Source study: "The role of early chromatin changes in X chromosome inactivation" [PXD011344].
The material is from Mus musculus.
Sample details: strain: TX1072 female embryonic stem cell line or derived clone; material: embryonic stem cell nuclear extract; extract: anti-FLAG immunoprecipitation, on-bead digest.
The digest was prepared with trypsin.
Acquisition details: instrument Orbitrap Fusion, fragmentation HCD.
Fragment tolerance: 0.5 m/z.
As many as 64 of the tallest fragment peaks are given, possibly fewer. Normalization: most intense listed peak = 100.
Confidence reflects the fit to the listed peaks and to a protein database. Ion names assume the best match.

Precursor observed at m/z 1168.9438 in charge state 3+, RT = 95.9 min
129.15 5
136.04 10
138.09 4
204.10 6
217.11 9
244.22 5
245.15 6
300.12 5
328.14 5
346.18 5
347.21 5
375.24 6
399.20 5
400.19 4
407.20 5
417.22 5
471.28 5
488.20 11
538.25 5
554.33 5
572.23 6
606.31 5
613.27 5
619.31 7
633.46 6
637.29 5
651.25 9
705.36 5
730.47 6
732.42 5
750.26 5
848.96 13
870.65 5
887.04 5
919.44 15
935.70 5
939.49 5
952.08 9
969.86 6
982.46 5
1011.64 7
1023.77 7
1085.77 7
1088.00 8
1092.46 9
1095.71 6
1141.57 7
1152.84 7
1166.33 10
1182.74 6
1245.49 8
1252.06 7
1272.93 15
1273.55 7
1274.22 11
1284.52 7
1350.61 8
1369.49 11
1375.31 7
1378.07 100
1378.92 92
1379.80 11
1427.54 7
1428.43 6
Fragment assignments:
| m/z | ion |
|---|---|
| 1092.46 | y19²⁺ |
| 1272.93 | y22²⁺ +PTY |
| 848.96 | y22³⁺ |
| 1378.07 | y24²⁺ +PL |
| 1427.54 | y25²⁺ +V |
| 952.08 | y25³⁺ |
| 245.15 | b2 +MI |
| 346.18 | b3 +T |
| 417.22 | b4 +A |
| 488.20 | b5 +A |
| 651.25 | b6 +Y |
| 750.26 | b7 +V |
| 1182.74 | b21²⁺ |
| 328.14 | b3-H2O |
| 399.20 | b4-H2O |
| 732.42 | b7-H2O |
| 217.11 | a2 |
| 136.04 | immonium Y |
Best hit: MITAAYVPLPTYHNLFPDSMTATQLLVPSRR picked at isotope +1 (favoured, 75%); alternatively MITAAYVPLPTYHN[Deamidated]LFPDSMTATQLLVPSRR (outside chance, 5%); alternatively MITAAYVPLPTYHNLFPDSMTATQ[Deamidated]LLVPSRR (outside chance, 5%); alternatively another sequence or form (outside chance, 15%)
From protein: RNA-binding protein 39 (Rbm39, Q8VH51); Protein positions: 500-530; Species: Mus musculus